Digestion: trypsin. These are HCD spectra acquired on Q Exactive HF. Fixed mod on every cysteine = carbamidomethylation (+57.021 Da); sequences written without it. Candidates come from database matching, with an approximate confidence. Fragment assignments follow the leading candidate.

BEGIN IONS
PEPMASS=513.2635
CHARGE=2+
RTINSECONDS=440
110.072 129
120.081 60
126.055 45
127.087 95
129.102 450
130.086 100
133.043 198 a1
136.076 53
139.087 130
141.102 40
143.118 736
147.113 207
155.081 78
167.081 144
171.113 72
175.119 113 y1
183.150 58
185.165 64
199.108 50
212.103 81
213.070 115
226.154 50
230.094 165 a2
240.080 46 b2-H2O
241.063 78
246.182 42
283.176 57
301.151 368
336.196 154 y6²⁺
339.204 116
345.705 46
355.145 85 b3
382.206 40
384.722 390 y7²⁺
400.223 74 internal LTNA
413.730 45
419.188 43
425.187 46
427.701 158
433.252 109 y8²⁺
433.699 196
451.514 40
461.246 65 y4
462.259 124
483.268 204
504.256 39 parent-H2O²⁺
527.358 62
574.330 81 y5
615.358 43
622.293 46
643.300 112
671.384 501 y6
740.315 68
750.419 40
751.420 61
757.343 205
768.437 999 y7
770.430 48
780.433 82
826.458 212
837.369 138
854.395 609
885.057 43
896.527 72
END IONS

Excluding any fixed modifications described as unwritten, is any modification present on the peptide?
No reportable modification.

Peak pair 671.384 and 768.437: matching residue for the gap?
Between the peaks lies a gap of 97.053, matching proline (P), for which the residue mass is 97.053.

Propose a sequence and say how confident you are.
CPPPLTNAR
Estimated confidence: 99%

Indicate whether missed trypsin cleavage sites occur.
None present.

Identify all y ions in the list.
y1, y4, y5, y6, y7 and y8.

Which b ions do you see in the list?
b3.

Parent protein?
Lysine--tRNA ligase, cytoplasmic (KRS1, P15180), residues 438 to 446.